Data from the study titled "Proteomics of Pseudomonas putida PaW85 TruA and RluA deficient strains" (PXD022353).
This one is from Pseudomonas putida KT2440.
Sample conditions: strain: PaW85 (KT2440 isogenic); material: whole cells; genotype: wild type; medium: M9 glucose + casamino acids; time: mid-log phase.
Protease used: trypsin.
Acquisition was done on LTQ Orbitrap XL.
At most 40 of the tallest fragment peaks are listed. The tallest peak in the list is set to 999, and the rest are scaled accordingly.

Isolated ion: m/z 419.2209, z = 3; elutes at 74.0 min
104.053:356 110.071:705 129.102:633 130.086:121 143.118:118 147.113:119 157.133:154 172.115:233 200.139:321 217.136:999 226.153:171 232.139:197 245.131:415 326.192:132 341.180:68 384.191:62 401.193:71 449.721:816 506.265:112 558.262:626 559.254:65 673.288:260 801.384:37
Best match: MLLPKDPNDGR, secure, 99%
Modified residues: none | Calculated monoisotopic mass: 1254.6391 Da | Precursor error: +1.4 ppm | Explained intensity: 61% | Bond coverage: 6 of 10 | Protein: Peptide chain release factor 1 (prfA, Q88PW5) | Observed mass: 1254.641 Da
What each peak is:
104.053 356 immonium M
110.071 705 unknown
129.102 633 unknown
130.086 121 unknown
143.118 118 unknown
147.113 119 unknown
157.133 154 unknown
172.115 233 unknown
200.139 321 unknown
217.136 999 a2
226.153 171 internal PK
232.139 197 y2
245.131 415 b2
326.192 132 unknown
341.180 68 b6-NH3^2
384.191 62 unknown
401.193 71 y7^2
449.721 816 y8^2
506.265 112 y9^2
558.262 626 y5
559.254 65 unknown
673.288 260 y6
801.384 37 y7